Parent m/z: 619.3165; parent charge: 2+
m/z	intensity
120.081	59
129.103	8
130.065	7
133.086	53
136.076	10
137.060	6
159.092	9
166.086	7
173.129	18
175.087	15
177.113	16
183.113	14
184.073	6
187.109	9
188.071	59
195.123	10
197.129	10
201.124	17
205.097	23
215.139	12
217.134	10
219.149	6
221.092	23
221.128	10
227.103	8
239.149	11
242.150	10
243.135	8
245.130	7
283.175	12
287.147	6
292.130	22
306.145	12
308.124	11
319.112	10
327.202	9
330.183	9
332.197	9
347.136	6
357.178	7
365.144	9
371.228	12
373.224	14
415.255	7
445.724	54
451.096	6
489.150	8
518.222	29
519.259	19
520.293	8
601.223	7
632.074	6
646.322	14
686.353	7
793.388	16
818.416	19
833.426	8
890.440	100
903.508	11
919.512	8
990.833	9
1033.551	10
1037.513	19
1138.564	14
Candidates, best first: {"VTFPFKPESW": "almost certain"}
PTMs: none
Calculated mass: 1236.6179 Da
Error: +0.4 ppm
Backbone bonds with an ion: 8 of 9
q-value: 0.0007
Protein match: Eukaryotic translation initiation factor 4 gamma 3 (EIF4G3, O43432)
Measured neutral mass: 1236.618 Da
Order not shown by the fragments: P7-E8
What each peak is:
120.081	59	imm. F
129.103	8	?
130.065	7	?
133.086	53	?
136.076	10	?
137.060	6	?
159.092	9	imm. W
166.086	7	?
173.129	18	a2
175.087	15	?
177.113	16	?
183.113	14	b2-H2O
184.073	6	?
187.109	9	?
188.071	59	?
195.123	10	?
197.129	10	?
201.124	17	b2
205.097	23	y1
215.139	12	?
217.134	10	internal-FP-CO
219.149	6	?
221.092	23	?
221.128	10	?
227.103	8	internal-PE
239.149	11	?
242.150	10	?
243.135	8	?
245.130	7	internal-FP
283.175	12	?
287.147	6	?
292.130	22	y2
306.145	12	?
308.124	11	?
319.112	10	?
327.202	9	?
330.183	9	b3-H2O
332.197	9	?
347.136	6	?
357.178	7	?
365.144	9	?
371.228	12	?
373.224	14	internal-PFK
415.255	7	?
445.724	54	y7²⁺
451.096	6	?
489.150	8	?
518.222	29	y4
519.259	19	y8²⁺
520.293	8	internal-FPFK
601.223	7	?
632.074	6	?
646.322	14	y5
686.353	7	internal-PFKPES
793.388	16	y6
818.416	19	?
833.426	8	?
890.440	100	y7
903.508	11	?
919.512	8	?
990.833	9	?
1033.551	10	?
1037.513	19	y8
1138.564	14	y9

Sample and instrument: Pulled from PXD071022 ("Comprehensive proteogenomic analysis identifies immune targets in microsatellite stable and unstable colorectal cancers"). Organism(s): Homo sapiens. Sample details: material: primary tumor tissue (large intestine); clinical group: colorectal adenocarcinoma; extract: HLA class I peptides (W6/32 immunoprecipitation). Digestion enzyme: none used. Analysis was carried out on Orbitrap Ascend.